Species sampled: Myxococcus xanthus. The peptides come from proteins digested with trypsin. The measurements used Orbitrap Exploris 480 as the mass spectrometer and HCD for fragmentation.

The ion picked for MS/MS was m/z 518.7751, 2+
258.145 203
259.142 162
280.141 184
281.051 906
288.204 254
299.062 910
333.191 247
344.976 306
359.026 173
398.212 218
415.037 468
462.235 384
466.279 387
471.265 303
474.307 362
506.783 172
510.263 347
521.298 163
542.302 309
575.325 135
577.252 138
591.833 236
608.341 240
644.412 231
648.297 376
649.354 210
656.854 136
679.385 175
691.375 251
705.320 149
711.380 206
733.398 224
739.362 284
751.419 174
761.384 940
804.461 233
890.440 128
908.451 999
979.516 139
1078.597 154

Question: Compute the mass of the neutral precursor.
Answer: Evaluating 2 × (m/z − 1.00728) gives 1035.536 Da.

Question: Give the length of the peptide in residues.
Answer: It contains 8 residues.

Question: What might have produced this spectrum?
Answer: KFLADWEK
Est. probability: 0.99
Next best: none found

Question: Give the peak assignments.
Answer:
- y7+, 908.451
- y3+, 462.235
- y5+, 648.297
- precursor-NH3++, 510.263
- y2-H2O+, 258.145
- b2-NH3+, 259.142
- b5+, 575.325
- b7+, 890.440